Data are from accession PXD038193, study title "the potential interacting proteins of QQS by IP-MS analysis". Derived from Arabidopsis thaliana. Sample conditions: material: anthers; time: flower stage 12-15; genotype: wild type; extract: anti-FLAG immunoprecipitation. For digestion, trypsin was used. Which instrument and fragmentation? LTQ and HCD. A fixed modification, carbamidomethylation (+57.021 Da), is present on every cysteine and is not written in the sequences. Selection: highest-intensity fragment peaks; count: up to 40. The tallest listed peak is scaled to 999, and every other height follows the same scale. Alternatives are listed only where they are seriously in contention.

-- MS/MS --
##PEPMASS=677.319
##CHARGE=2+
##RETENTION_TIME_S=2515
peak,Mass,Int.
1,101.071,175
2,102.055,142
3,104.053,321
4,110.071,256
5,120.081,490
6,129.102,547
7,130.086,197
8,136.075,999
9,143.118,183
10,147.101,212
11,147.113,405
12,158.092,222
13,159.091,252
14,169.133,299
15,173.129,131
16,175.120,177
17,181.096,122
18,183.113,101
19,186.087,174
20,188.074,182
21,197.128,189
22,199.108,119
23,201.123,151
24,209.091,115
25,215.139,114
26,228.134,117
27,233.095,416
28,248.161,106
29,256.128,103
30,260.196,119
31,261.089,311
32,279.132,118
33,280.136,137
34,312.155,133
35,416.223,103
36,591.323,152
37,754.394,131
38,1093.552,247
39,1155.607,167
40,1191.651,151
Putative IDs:
1. MESENFENLLK (prob. 90%)
Elemental formula: C58H92N14O21S | Calculated mass: 1352.6282 Da | Backbone bonds with an ion: 3 of 10 | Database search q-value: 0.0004 | Measured neutral mass: 1352.623 Da
Peak assignments: 147.113 -> y1, 260.196 -> y2, 1093.552 -> y9, 261.089 -> b2, 129.102 -> y1-H2O, 130.086 -> y1-NH3, 233.095 -> a2, 102.055 -> imm. E, 104.053 -> imm. M, 120.081 -> imm. F